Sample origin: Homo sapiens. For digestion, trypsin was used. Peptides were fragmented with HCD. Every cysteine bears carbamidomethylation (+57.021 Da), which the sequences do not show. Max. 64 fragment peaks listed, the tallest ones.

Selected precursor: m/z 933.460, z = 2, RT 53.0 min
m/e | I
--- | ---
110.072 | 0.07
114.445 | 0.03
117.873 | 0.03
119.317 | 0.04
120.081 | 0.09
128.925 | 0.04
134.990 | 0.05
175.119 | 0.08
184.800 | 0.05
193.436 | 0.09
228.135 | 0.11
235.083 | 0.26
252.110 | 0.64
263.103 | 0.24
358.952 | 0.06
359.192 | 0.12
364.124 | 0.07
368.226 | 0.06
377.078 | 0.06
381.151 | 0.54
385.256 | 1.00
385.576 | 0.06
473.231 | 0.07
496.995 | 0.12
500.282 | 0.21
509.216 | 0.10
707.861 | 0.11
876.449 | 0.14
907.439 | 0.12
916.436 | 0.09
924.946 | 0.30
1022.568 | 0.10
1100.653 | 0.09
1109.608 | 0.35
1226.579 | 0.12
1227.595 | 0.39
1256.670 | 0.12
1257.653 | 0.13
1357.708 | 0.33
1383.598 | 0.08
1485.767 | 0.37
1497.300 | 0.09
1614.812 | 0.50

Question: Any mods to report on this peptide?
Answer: No, none.

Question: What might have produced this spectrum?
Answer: NHEQTFSYFIVDPIR
Chance of being right: 0.99

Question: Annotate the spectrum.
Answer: y1+ = 175.119; y3+ = 385.256; y4+ = 500.282; y8+ = 1022.568; y9+ = 1109.608; y10+ = 1256.670; y11+ = 1357.708; y12+ = 1485.767; y13+ = 1614.812; y14++ = 876.449; b2+ = 252.110; b3+ = 381.151; b4+ = 509.216; y3-NH3+ = 368.226; b2-NH3+ = 235.083; b3-NH3+ = 364.124; parent-NH3++ = 924.946; immonium H = 110.072; immonium F = 120.081

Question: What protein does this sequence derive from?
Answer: Cilia- and flagella-associated protein 300 (CFAP300, Q9BRQ4), residues 237 to 251.

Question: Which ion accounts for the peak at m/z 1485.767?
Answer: The m/z 1485.767 peak is y12+, meaning the last 12 residues (QTFSYFIVDPIR), charge 1+.